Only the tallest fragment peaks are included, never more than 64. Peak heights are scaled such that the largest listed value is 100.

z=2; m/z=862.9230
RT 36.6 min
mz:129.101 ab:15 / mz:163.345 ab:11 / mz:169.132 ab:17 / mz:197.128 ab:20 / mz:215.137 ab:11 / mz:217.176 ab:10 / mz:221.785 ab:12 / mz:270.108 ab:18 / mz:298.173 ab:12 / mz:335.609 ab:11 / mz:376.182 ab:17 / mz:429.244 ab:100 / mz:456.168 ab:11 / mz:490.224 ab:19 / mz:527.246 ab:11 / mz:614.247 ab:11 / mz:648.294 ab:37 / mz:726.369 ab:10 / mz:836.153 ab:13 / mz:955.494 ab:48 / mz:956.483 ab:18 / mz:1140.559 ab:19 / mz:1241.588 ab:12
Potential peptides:
- ATDPVTGQPLSNDPGQK (confidence 0.90)
PTMs: none
Molecular formula: C72H117N21O28
Theoretical neutral mass: 1723.8377 Da
Protein's organism: Nitrospira moscoviensis
Fragment matches: y4 = 429.244; y9 = 955.494; PV internal = 197.128; y11 = 1140.559; b3-H2O = 270.108; PV-CO internal = 169.132; y1-H2O = 129.101; PVT internal = 298.173; y12 = 1241.588; y5-NH3 = 527.246

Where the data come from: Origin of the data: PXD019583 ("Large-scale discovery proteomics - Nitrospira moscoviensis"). The sample was prepared from Nitrospira moscoviensis. Sample details: run type: fraction series; strain: M-1; genome: NZ_CP011801.1; material: cells; medium: NOB mineral salts medium with nitrite; setting: membrane bioreactor, steady state; extract: soluble protein fraction, high pH reversed-phase fractionated; fraction: high pH fraction 2. Protease used: trypsin. Instrument | Q Exactive.